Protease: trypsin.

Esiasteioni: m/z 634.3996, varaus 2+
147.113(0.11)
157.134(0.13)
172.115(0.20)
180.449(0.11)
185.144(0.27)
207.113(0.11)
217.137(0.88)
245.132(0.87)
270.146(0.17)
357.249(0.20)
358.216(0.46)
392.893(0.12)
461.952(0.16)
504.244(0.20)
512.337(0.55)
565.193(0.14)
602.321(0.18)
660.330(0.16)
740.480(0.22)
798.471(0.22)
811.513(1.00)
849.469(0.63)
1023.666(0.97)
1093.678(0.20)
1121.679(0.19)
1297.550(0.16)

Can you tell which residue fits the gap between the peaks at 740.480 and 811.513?
Subtraction gives 71.033, which matches the residue mass of alanine (A) (71.037).

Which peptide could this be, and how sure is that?
MIIVANRLPLK
Probability correct: 99%
Close rivals: n/a

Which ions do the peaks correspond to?
147.113: y1; 357.249: y3; 740.480: y6; 811.513: y7; 1023.666: y9; 512.337: y9²⁺; 245.132: b2; 358.216: b3; 798.471: b7; 1121.679: b10; 217.137: a2

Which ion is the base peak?
At m/z 811.513 the ion is y7, which denotes the last 7 residues (ANRLPLK), charge 1+.

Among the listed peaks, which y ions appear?
y1, y3, y6, y7 and y9.